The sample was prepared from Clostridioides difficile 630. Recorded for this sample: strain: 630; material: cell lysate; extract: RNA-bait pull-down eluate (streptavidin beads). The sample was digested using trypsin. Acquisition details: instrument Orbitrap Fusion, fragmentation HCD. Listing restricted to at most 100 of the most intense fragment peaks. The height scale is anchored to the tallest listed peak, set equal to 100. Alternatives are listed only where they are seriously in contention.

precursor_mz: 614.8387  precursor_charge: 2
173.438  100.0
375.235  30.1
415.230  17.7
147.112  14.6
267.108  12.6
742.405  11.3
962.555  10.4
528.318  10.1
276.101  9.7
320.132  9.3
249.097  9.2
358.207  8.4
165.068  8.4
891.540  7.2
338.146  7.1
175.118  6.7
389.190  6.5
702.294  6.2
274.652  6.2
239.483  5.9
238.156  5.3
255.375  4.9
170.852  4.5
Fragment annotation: 147.11: y1 +K | 891.54: y7 | 962.56: y8 +A | 267.11: b2 +EH | 338.15: b3 +A | 249.10: b2-H2O | 320.13: b3-H2O
Interpretation: EHALKENFIK
How sure: fairly high
Formula: C56H89N15O16 | Backbone bonds with an ion: 3 of 9 | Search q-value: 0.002 | Source protein: Lon protease (lon, Q180E4) | Taxon: Clostridioides difficile | Observed mass: 1227.663 Da